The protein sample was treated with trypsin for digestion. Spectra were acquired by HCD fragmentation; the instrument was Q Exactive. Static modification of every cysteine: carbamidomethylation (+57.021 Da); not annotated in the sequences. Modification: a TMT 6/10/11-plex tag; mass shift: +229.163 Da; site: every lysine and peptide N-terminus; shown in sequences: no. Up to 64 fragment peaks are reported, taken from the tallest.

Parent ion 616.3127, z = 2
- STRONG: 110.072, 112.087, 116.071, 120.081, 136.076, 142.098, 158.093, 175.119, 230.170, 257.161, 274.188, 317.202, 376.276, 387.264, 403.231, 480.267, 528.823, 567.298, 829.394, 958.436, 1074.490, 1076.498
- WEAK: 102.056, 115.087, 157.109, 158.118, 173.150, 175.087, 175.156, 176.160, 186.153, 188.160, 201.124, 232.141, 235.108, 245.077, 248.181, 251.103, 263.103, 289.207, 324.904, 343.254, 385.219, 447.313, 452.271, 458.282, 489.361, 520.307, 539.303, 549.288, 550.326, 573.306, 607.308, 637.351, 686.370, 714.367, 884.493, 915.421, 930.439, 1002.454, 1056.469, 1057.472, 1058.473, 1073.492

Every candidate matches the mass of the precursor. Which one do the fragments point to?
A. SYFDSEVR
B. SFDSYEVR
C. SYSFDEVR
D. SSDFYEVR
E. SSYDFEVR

Option C.

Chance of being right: 0.99
Interpreted peaks: imm. E at 102.056; imm. R-NH3 at 112.087; imm. F at 120.081; imm. Y at 136.076; y1-H2O at 157.109; y1-NH3 at 158.093; y1 at 175.119; intact tag at 230.170; SF internal at 235.108; DE internal at 245.077; YS internal at 251.103; y2-NH3 at 257.161; FD internal at 263.103; y2 at 274.188; a1 at 289.207; b1 at 317.202; y3-H2O at 385.219; y3 at 403.231; a2 at 452.271; b2 at 480.267; a3 at 539.303; b3-H2O at 549.288; b3 at 567.298; precursor-H2O(2+) at 607.308; a4 at 686.370; b4 at 714.367; b5 at 829.394; y7 at 915.421; a6 at 930.439; b6 at 958.436